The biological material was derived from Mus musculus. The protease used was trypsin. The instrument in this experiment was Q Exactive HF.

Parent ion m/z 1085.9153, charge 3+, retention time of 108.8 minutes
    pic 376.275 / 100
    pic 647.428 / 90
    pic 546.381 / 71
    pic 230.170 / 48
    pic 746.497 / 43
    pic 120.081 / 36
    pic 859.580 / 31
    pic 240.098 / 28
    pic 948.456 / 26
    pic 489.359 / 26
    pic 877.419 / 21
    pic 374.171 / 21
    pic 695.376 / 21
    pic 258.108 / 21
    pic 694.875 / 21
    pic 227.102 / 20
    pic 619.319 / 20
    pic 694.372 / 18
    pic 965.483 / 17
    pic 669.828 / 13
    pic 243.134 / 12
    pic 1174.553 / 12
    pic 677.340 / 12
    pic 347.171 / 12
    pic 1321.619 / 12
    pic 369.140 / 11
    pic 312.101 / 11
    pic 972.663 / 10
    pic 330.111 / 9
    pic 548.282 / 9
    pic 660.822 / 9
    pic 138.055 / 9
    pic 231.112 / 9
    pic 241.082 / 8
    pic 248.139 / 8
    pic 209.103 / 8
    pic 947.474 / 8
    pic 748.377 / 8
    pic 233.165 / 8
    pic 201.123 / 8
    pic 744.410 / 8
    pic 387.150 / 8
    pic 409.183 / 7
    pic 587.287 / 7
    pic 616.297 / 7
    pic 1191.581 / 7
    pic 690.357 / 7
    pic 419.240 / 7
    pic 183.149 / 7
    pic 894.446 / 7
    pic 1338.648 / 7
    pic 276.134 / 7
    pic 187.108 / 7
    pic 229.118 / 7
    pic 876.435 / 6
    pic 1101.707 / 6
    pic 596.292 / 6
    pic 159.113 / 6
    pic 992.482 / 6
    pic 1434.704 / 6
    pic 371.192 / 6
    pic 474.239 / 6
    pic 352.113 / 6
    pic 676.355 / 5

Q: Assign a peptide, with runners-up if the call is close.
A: QFAPIHAEAPEFIEMSVEQEILVTGIK[+229.1629] - very high, 99%

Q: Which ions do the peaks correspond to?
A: 120.081 is imm F, 159.113 is internal SV-CO, 187.108 is internal SV, 201.123 is internal VT, 209.103 is internal HA, 227.102 is internal PE, 229.118 is internal VE, 230.170 is intact tag, 240.098 is internal EQ-H2O, 243.134 is internal IE, 248.139 is a2, 258.108 is internal EQ, 276.134 is b2, 347.171 is b3, 369.140 is internal EQE-H2O, 371.192 is internal QEI, 374.171 is internal PEF, 376.275 is y1, 387.150 is internal EQE, 409.183 is internal HAEA, 419.240 is internal APIH, 474.239 is b9-H2O++, 489.359 is y2, 546.381 is y3, 548.282 is internal PIHAE, 587.287 is b11-H2O++, 596.292 is b11++, 616.297 is internal PEFIE, 619.319 is internal PIHAEA, 647.428 is y4, 660.822 is b12-H2O++, 669.828 is b12++, 676.355 is b6-H2O, 677.340 is b6-NH3, 694.372 is b6, 746.497 is y5, 748.377 is b7-NH3, 859.580 is y6, 876.435 is b8-H2O, 877.419 is b8-NH3, 894.446 is b8, 947.474 is b9-H2O, 948.456 is b9-NH3, 965.483 is b9, 972.663 is y7, 1101.707 is y8, 1174.553 is b11-NH3, 1191.581 is b11, 1321.619 is b12-NH3, 1338.648 is b12, 1434.704 is b13-NH3

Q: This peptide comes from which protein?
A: ATP synthase F(1) complex catalytic subunit beta, mitochondrial (Atp5f1b, P56480), residues 162 to 188.